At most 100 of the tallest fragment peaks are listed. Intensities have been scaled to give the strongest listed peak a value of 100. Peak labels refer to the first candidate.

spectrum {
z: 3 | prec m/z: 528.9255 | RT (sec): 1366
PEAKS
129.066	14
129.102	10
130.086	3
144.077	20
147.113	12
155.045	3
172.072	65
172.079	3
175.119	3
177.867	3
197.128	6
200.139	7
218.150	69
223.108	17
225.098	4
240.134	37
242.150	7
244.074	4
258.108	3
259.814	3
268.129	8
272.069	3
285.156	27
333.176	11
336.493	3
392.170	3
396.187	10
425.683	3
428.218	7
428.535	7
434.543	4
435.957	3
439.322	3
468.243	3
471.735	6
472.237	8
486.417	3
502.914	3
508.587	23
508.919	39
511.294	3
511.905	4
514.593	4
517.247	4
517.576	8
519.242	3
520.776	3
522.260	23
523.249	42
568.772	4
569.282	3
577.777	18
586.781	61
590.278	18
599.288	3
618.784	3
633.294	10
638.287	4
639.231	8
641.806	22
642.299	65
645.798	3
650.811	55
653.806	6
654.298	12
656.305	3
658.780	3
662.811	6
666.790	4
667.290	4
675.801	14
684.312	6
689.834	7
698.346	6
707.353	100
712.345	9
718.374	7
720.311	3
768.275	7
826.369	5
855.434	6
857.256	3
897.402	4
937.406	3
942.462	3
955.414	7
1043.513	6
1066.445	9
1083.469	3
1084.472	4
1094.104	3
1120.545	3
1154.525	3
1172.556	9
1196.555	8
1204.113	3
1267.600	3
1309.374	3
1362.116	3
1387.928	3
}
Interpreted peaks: [(147.113, "y1"), (218.150, "y2"), (333.176, "y3"), (519.242, "y5"), (590.278, "y6"), (718.374, "y7"), (855.434, "y8"), (428.218, "y8^2+"), (942.462, "y9"), (471.735, "y9^2+"), (1043.513, "y10"), (522.260, "y10^2+"), (1172.556, "y11"), (586.781, "y11^2+"), (650.811, "y12^2+"), (707.353, "y13^2+"), (172.072, "b1"), (285.156, "b2"), (569.282, "b10^2+"), (684.312, "b12^2+"), (129.102, "y1-H2O"), (130.086, "y1-NH3"), (200.139, "y2-H2O"), (577.777, "y11-H2O^2+"), (641.806, "y12-H2O^2+"), (642.299, "y12-NH3^2+"), (698.346, "y13-H2O^2+"), (268.129, "b2-NH3"), (396.187, "b3-NH3"), (1120.545, "b10-NH3"), (675.801, "b12-NH3^2+"), (144.077, "a1"), (523.249, "precursor-NH3^3+"), (225.098, "int(SH)"), (242.150, "int(IQ)"), (258.108, "int(QE)"), (472.237, "int(IQET)")]
Assignment: (carb)-QIQETSHKAADDAK
Confidence: more likely than not
Precursor neutral mass: 1583.755 Da

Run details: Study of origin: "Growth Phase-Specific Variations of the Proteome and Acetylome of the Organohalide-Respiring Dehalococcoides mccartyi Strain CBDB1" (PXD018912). Origin (species): Dehalococcoides mccartyi CBDB1. Experimental condition: strain: CBDB1; material: cells; medium: carbonate-buffered synthetic medium with acetate, hydrogen and 1,2,3-trichlorobenzene. Digestion protease: trypsin.